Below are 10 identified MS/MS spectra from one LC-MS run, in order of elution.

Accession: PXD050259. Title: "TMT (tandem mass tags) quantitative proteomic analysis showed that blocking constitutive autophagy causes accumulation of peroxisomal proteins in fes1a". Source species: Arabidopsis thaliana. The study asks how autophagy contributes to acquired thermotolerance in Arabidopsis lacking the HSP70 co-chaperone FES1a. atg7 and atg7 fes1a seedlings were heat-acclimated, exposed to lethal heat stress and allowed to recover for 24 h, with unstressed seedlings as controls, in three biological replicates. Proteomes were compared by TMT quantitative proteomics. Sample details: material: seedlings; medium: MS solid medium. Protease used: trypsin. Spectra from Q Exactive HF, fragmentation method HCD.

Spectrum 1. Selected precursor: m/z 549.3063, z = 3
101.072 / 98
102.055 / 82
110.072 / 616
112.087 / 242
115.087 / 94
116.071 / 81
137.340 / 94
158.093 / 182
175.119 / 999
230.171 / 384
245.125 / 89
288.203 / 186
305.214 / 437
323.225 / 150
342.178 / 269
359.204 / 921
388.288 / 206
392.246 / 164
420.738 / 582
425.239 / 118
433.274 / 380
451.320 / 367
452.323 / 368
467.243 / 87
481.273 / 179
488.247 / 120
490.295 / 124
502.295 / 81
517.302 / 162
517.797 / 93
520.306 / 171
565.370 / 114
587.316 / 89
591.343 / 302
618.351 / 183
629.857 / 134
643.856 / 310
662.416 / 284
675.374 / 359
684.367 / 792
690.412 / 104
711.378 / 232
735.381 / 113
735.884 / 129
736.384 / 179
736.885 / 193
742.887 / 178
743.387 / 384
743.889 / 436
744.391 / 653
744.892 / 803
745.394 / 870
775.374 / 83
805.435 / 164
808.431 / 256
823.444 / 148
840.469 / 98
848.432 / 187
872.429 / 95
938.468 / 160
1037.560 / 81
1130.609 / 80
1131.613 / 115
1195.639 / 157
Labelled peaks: 101.07: imm. Q, 102.06: imm. E, 112.09: imm. R-NH3, 158.09: y1-NH3, 175.12: y1, 245.13: y2-NH3, 305.21: tag ion, 342.18: y3-NH3, 359.20: y3, 420.74: y7++, 433.27: b1, 481.27: b6++, 488.25: y4, 502.30: b2-H2O, 520.31: b2, 587.32: y5, 591.34: b3, 643.86: b9++, 662.42: a4, 684.37: y6, 690.41: b4, 805.44: b5, 823.44: y7-NH3, 840.47: y7, 938.47: y8-NH3
Suggested sequence: [+304.2071]-QSAVDRPVEPSR via the M+1 peak
Estimated probability: 0.99
Calculated monoisotopic mass: 1643.8916 Da | Bond coverage: 10 of 11

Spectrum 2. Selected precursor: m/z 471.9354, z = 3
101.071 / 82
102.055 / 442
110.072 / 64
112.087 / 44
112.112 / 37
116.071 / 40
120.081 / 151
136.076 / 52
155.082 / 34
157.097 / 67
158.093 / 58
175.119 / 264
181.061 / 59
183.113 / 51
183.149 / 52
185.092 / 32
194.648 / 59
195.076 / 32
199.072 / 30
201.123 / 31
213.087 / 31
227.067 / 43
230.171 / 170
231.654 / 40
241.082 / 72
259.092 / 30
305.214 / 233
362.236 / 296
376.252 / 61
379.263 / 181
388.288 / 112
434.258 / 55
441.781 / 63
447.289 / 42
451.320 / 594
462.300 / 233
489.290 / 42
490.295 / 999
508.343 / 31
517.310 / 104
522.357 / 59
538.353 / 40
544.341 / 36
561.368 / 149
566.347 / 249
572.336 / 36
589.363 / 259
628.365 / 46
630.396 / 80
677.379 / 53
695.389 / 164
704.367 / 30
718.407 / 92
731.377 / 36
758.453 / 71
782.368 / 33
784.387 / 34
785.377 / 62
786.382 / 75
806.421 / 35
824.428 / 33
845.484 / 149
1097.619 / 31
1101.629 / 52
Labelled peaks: 101.07: imm. Q, 102.06: imm. E, 241.08: int(EE-H2O), 259.09: int(EE), 305.21: tag ion, 362.24: b1, 451.32: y1, 462.30: a2, 490.30: b2, 561.37: a3, 566.35: y2, 572.34: b3-NH3, 589.36: b3, 677.38: y3-H2O, 695.39: y3, 718.41: b4, 806.42: y4-H2O, 824.43: y4
Suggested sequence: [+304.2071]-GQVEEDK[+304.2071] via the M+1 peak
Estimated probability: 0.99
Calculated monoisotopic mass: 1411.7804 Da | Bond coverage: 6 of 6

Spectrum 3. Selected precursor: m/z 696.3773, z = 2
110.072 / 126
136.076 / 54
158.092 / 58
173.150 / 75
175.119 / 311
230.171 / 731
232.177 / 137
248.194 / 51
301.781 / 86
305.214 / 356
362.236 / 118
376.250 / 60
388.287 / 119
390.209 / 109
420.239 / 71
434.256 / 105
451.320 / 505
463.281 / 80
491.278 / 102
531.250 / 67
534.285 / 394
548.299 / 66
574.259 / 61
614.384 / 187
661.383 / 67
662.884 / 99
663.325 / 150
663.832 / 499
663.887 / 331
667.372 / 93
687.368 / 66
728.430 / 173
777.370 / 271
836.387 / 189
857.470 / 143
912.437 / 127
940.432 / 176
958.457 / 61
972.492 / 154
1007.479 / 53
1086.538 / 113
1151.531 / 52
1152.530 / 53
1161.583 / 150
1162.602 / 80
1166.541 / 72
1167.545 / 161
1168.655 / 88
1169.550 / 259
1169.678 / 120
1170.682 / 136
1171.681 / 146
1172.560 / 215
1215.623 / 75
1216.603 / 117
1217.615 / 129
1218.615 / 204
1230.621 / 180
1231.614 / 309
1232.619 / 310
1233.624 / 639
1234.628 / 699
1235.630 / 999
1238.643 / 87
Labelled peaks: 136.08: imm. Y, 305.21: tag ion, 362.24: b1, 451.32: y1, 534.29: b3, 614.38: y2, 663.33: b4, 687.37: parent-NH3++, 728.43: y3, 777.37: b5, 857.47: y4, 912.44: a6, 940.43: b6, 972.49: y5
Suggested sequence: [+304.2071]-GGDENYK[+304.2071] via the M+1 peak
Estimated probability: 0.99
Calculated monoisotopic mass: 1389.7385 Da | Bond coverage: 6 of 6

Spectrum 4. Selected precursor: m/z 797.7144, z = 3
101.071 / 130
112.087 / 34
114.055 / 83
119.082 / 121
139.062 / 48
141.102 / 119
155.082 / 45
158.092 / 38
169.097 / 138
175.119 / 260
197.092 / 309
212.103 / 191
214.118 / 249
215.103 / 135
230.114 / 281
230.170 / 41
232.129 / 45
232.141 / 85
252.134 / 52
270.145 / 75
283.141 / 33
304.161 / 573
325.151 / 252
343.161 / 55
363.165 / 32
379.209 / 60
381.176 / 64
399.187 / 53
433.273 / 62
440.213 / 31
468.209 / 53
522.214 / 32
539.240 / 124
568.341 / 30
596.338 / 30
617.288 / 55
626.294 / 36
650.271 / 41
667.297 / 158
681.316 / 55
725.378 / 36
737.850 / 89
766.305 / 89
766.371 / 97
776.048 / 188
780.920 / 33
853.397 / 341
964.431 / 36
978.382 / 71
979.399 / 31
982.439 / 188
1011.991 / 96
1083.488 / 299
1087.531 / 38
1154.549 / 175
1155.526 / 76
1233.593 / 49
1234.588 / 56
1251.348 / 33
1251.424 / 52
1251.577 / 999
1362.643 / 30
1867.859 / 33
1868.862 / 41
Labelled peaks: 101.07: imm. Q, 112.09: imm. R-NH3, 158.09: y1-NH3, 175.12: y1, 304.16: y2, 433.27: b1, 568.34: a2, 596.34: b2, 725.38: b3, 766.31: y6, 776.05: parent-CH4SO+++, 978.38: y8
Suggested sequence: [+304.2071]-QYETM[+15.9949]AVLRPDMSEDER via the M+1 peak
Estimated probability: 0.85
Calculated monoisotopic mass: 2389.1215 Da | Bond coverage: 7 of 16

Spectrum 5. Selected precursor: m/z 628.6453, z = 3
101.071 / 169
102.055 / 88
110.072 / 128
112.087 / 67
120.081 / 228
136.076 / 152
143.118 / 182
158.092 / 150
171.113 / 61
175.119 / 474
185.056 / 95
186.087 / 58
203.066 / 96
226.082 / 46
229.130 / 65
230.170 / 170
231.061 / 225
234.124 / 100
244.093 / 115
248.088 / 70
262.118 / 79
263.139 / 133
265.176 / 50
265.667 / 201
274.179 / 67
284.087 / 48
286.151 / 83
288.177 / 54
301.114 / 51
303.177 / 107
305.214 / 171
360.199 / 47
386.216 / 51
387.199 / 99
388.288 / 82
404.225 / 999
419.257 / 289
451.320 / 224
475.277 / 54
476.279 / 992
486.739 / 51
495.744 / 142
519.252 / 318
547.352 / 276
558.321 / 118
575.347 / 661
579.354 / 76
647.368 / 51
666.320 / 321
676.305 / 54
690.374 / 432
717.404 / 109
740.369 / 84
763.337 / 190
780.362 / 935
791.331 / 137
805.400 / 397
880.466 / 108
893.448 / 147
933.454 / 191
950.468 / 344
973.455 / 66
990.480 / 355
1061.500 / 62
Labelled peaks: 101.07: imm. Q, 112.09: imm. R-NH3, 120.08: imm. F, 143.12: int(GI-CO), 158.09: y1-NH3, 171.11: int(GI), 175.12: y1, 186.09: int(QG), 203.07: int(DD-CO), 229.13: y2-NH3, 231.06: int(DD), 234.12: int(NF-CO), 244.09: int(DQ), 262.12: int(NF), 286.15: y3-NH3, 301.11: int(DQG), 303.18: y3, 305.21: tag ion, 386.22: y4-H2O, 387.20: y4-NH3, 404.23: y4, 419.26: b1, 476.28: b2, 519.25: y5, 547.35: a3, 558.32: b3-NH3, 575.35: b3, 666.32: y6, 690.37: b4, 763.34: y7-NH3, 780.36: y7, 805.40: b5, 893.45: y8, 933.45: b6, 950.47: y9, 973.46: b7-NH3, 990.48: b7, 1061.50: y10-NH3
Suggested sequence: [+304.2071]-NGVDDQGINFDTGAR via the M+1 peak
Estimated probability: 0.99
Calculated monoisotopic mass: 1881.9142 Da | Bond coverage: 13 of 14 | Source protein: Probable fructokinase-1 (At2g31390, Q9SID0) | Position in protein: 79-93 | Species: Arabidopsis thaliana

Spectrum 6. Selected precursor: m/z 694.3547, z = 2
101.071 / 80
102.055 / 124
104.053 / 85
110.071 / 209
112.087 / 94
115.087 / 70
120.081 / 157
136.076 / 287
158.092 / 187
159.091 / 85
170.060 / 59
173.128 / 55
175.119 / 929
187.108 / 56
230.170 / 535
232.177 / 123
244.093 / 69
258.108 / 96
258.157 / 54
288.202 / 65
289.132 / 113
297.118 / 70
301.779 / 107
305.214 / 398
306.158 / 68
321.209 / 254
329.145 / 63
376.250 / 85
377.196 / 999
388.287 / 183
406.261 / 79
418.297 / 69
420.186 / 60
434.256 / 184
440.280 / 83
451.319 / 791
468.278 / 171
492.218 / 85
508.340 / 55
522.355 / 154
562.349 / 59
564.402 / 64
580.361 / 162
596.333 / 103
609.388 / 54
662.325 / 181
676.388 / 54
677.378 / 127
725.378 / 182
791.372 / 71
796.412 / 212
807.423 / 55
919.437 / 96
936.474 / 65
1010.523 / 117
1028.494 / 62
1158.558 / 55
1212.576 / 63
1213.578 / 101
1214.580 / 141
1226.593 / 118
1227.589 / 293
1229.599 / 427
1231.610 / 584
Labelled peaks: 101.07: imm. Q, 102.06: imm. E, 104.05: imm. M, 112.09: imm. R-NH3, 136.08: imm. Y, 158.09: y1-NH3, 175.12: y1, 289.13: y2-NH3, 305.21: tag ion, 306.16: y2, 329.15: int(QEA), 377.20: y3, 440.28: a1, 468.28: b1, 492.22: y4, 596.33: b2, 662.33: y6, 725.38: b3, 791.37: y7, 796.41: b4, 919.44: y8, 1010.52: b6, 1212.58: b8, 1213.58: b8 M+1, 1214.58: b8 M+2
Suggested sequence: [+304.2071]-YQEAVDAMR via the M+1 peak
Estimated probability: 0.99
Calculated monoisotopic mass: 1385.6934 Da | Bond coverage: 8 of 8

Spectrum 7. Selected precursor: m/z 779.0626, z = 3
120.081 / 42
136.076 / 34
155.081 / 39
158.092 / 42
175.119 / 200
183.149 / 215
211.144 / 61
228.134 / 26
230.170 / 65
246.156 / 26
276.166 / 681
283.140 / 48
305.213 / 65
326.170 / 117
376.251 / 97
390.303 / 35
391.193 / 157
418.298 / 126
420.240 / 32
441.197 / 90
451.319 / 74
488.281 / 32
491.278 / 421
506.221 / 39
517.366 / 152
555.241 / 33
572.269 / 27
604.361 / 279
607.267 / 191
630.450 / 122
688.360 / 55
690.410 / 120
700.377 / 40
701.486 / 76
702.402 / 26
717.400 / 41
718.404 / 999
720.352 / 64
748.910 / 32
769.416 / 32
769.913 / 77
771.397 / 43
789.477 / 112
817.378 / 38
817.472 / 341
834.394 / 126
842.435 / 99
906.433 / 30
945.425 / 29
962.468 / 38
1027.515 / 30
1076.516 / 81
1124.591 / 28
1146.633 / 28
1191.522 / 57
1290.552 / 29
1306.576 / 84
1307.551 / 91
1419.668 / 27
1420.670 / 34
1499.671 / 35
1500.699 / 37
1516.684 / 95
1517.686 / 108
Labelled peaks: 158.09: y1-NH3, 175.12: y1, 183.15: int(PL-CO), 211.14: int(PL), 228.13: int(LN), 276.17: y2, 305.21: tag ion, 326.17: int(PLD), 376.25: b1, 391.19: y3, 441.20: int(PLDD), 491.28: b2, 506.22: y4, 555.24: int(PLDDN), 604.36: b3, 607.27: y5, 690.41: a4, 718.40: b4, 720.35: y6, 789.48: a5, 817.47: b5, 834.39: y7, 945.43: y8-NH3, 1191.52: y10, 1499.67: y13-NH3, 1516.68: y13, 1517.69: y13 M+1
Suggested sequence: [+304.2071]-ADLNVPLDDNQNITDDTR via the M+2 peak
Estimated probability: 0.99
Calculated monoisotopic mass: 2332.1467 Da | Bond coverage: 13 of 17

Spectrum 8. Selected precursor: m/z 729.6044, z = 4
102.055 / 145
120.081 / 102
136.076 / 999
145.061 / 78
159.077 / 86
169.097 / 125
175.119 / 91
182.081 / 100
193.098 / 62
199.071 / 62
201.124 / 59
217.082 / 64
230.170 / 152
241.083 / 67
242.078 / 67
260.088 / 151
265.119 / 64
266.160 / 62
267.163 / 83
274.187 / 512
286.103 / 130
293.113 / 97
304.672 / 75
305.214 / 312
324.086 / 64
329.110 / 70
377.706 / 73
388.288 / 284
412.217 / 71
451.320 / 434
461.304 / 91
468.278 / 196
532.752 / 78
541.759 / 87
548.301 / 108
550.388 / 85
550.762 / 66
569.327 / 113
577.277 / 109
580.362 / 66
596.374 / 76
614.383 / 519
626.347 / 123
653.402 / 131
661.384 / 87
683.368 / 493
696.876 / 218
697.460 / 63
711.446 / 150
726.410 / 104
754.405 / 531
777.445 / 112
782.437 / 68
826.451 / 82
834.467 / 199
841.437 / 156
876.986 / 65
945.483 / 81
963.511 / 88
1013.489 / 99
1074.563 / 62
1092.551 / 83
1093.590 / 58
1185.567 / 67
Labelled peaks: 102.06: imm. E, 136.08: imm. Y, 145.06: int(SG), 159.08: int(TG), 182.08: y1, 199.07: int(SE-H2O), 201.12: int(SL), 217.08: int(SE), 242.08: int(SGD-H2O), 260.09: int(SGD), 265.12: int(YE-CO), 293.11: int(YE), 305.21: tag ion, 468.28: b1, 569.33: b2, 596.37: y2-H2O, 614.38: y2, 626.35: b3, 683.37: b4, 726.41: a5, 754.41: b5, 777.45: y3, 782.44: int(EGYK[+304.2071]), 834.47: y4, 841.44: b6, 963.51: y5, 1013.49: b8, 1092.55: y6
Suggested sequence: [+304.2071]-YTGGASGDSAASESLYEEGYK[+304.2071]Y via the M+2 peak
Estimated probability: 0.99
Calculated monoisotopic mass: 2912.3849 Da | Bond coverage: 13 of 21 | Source protein: Fructose-bisphosphate aldolase 5, cytosolic (FBA5, O65581) | Position in protein: 337-358 | Species: Arabidopsis thaliana

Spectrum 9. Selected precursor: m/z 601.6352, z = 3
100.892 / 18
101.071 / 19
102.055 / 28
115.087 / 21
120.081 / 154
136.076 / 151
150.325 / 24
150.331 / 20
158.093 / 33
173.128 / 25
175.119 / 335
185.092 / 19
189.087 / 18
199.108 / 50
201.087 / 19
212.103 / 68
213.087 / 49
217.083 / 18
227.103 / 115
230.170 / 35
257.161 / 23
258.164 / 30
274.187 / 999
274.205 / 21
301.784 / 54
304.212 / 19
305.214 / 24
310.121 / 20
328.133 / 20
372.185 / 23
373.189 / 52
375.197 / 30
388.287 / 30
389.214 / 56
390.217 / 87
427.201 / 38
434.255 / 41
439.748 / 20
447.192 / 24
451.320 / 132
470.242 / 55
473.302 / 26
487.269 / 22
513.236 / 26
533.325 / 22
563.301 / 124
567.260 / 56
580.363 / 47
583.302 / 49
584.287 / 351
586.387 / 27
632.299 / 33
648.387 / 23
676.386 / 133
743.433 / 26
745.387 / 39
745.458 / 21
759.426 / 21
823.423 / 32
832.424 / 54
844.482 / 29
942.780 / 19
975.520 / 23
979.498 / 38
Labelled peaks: 101.07: imm. Q, 102.06: imm. E, 120.08: imm. F, 158.09: y1-NH3, 175.12: y1, 305.21: tag ion, 373.19: y6++, 375.20: y3, 434.26: b1, 563.30: b2, 632.30: y5, 648.39: a3, 676.39: b3, 745.39: y6, 759.43: b4-CH4SO, 823.42: b4, 832.42: y7, 979.50: y8
Suggested sequence: [+304.2071]-EELM[+15.9949]FSLQEAER via the M+1 peak
Estimated probability: 0.99
Calculated monoisotopic mass: 1800.8889 Da | Bond coverage: 9 of 11

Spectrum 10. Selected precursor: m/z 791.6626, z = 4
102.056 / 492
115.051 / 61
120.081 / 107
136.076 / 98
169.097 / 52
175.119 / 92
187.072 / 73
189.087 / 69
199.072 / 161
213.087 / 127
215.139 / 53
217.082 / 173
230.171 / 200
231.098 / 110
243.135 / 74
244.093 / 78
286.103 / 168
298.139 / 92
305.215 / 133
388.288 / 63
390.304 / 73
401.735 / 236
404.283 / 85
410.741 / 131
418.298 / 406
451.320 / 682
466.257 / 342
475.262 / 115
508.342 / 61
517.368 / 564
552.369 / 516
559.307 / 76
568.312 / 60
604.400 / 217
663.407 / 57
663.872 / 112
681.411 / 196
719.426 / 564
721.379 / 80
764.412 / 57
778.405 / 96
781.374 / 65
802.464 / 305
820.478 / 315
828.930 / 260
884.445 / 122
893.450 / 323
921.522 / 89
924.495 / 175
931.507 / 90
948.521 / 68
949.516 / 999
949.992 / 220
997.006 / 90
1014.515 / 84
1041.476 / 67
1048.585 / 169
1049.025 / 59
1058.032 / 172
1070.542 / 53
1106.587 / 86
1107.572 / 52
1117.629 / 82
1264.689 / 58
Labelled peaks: 102.06: imm. E, 115.05: int(GG), 120.08: imm. F, 187.07: int(GE), 189.09: int(DT-CO), 199.07: int(DT-H2O), 213.09: int(TE-H2O), 215.14: int(EL-CO), 217.08: int(DT), 231.10: int(TE), 243.14: int(EL), 244.09: int(GGE), 305.22: tag ion, 390.30: a1, 418.30: b1, 451.32: y1, 517.37: b2, 552.37: y2, 604.40: b3, 663.87: y9++, 681.41: y3, 719.43: b4, 721.38: y10++, 778.41: y11++, 802.46: b5-H2O, 820.48: b5, 828.93: y12++, 884.45: y13-H2O++, 893.45: y13++, 921.52: a6, 924.50: y6, 931.51: b6-H2O, 949.52: b6, 949.99: y14++, 997.01: b15++, 1014.52: y15++, 1048.59: b7, 1049.03: y16-H2O++, 1058.03: y16++, 1070.54: b16++, 1107.57: y17++
Suggested sequence: [+304.2071]-LVSDTEVSELETNDRFVGGEETK[+304.2071] via the M+1 peak
Estimated probability: 0.99
Calculated monoisotopic mass: 3161.6225 Da | Bond coverage: 20 of 22